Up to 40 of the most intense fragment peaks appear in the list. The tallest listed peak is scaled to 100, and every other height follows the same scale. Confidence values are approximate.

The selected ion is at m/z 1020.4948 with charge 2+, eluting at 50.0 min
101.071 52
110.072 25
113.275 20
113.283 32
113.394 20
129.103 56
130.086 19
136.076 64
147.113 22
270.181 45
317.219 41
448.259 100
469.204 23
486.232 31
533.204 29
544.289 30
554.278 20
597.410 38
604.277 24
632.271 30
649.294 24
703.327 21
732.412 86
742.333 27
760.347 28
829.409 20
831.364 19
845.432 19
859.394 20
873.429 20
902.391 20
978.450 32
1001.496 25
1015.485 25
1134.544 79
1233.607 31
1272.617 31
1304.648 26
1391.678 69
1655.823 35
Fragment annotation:
978.450,y(9)
1134.544,y(11) +GV
1233.607,y(12) +V
1304.648,y(13) +A
1391.678,y(14) +S
649.294,b(6)
859.394,y(8)-H2O
533.204,b(5)-NH3
632.271,b(6)-NH3
101.071,immonium Q
110.072,immonium H
136.076,immonium Y
Assignment: YSQGNVSAVGVTYDGHTALT
Certainty: high, 90%
PTMs: none
Theoretical neutral mass: 2038.9596 Da
Matched intensity: 35%
Cleavages seen: 5 of 19
Measured neutral mass: 2038.975 Da
Cleavage: one end was not made by the enzyme
Order not fixed by the main ion series: Y1-V6, G10-V11, T12-T20

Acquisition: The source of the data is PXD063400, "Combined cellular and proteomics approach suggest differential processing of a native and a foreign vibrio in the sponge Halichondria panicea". Recorded for this sample: organism: Halichondria panicea; material: dissociated sponge cells. Enzyme used for proteolysis: trypsin. Fragmentation: HCD; instrument: Q Exactive Plus.